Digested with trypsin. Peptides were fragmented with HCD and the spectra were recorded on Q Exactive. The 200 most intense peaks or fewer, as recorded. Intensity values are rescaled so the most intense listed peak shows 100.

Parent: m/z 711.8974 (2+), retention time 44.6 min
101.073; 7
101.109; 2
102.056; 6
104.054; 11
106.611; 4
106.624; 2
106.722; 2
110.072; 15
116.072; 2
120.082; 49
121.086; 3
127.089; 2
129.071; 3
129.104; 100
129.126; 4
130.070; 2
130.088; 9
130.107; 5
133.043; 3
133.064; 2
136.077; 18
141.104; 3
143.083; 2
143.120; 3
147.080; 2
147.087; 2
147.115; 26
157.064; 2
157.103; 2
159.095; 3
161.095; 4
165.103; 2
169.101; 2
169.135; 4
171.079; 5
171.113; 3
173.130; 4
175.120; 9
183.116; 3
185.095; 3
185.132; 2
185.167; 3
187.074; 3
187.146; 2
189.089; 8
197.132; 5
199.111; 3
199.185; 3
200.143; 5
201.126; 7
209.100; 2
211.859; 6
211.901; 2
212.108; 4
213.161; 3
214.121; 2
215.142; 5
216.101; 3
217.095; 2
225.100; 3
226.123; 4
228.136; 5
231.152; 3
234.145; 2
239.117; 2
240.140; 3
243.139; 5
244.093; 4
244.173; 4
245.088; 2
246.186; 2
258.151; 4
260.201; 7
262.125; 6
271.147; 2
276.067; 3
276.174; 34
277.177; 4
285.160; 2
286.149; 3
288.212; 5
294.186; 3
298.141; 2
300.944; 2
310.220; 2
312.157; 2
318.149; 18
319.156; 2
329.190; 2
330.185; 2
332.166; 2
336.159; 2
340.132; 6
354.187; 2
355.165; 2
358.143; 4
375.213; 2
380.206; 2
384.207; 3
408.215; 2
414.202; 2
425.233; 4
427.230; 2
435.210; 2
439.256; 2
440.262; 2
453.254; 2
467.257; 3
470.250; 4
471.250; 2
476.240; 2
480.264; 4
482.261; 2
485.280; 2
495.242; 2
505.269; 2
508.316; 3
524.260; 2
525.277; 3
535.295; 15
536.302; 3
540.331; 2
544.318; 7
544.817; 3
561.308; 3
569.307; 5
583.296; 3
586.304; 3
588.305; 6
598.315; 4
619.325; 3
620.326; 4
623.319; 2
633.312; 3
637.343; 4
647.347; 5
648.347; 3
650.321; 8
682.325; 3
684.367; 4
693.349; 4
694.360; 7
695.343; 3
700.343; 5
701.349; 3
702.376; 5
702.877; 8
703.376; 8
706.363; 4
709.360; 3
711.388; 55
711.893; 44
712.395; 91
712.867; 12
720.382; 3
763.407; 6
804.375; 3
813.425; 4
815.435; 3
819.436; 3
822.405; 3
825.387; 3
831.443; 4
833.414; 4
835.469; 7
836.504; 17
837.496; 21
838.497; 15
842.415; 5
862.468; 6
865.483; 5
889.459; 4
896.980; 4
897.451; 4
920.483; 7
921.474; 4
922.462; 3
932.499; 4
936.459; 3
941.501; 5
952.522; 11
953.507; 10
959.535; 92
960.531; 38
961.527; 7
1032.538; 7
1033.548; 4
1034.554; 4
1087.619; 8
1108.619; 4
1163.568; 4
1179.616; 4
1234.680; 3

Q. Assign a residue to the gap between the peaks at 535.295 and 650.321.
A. gap=115.026; residue=aspartate (D); residue mass=115.027

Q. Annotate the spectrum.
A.
101.109  imm(K)
104.054  imm(M)
120.082  imm(F)
121.086  imm(F) iso1
129.104  y1-H2O
130.088  y1-NH3
147.115  y1
161.095  a2
171.079  b2-H2O
189.089  b2
260.201  y2
318.149  b3-H2O
332.166  SML internal
336.159  b3
480.264  y9 2+
482.261  PVIDG internal
535.295  y5
536.302  y5 iso1
544.318  y10 2+
544.817  y10 2+ iso1
561.308  b5
650.321  y6
702.877  parent-H2O 2+
703.376  parent-NH3 2+
711.893  parent 2+
763.407  y7
862.468  y8
941.501  y9-H2O
959.535  y9
960.531  y9 iso1
961.527  y9 iso2
1032.538  b10
1033.548  b10 iso1
1034.554  b10 iso2
1087.619  y10
1163.568  b11
1234.680  y11

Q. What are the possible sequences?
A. STFKPVIDGSMLK (prob. 0.99)

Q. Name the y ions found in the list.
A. y1, y2, y5, y6, y7, y8, y9, y10 and y11.

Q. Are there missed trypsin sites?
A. Zero missed sites.